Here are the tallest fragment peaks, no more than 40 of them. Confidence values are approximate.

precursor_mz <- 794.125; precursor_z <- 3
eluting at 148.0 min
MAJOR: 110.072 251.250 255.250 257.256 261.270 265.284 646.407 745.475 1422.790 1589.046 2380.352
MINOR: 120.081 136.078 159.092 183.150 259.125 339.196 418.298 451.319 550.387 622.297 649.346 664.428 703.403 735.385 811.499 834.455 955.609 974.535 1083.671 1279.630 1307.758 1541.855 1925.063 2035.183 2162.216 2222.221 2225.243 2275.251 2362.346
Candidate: [TMTpro]-ILDVPLQHSDFFNVK[TMTpro], probability 99%
Formula: C99[13C]14H176N22[15N]4O29; Monoisotopic mass: 2379.3448 Da; Share of listed intensity explained: 29%; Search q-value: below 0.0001
Assigned peaks:
y1 451.319
y2 550.387
y3 664.428
y4 811.499
y8^2 649.346
b1 418.298
b3 646.407
b4 745.475
b6 955.609
b7 1083.671
b9 1307.758
b10 1422.790
parent 2380.352
immonium H 110.072
immonium F 120.081

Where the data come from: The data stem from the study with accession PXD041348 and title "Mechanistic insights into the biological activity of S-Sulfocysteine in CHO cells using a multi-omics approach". The sample under study is from Cricetulus griseus. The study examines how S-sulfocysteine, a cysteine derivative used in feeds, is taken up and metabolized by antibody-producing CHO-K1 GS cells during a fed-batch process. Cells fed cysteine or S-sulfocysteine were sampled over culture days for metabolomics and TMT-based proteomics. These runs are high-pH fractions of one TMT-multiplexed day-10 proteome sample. Conditions of this sample: run type: fraction series; strain: CHO-K1 GS; material: cells; extract: tryptic peptides, high pH reversed-phase fraction; fraction: fraction 4. The digesting enzyme was trypsin. Note that the instrument was timsTOF Pro.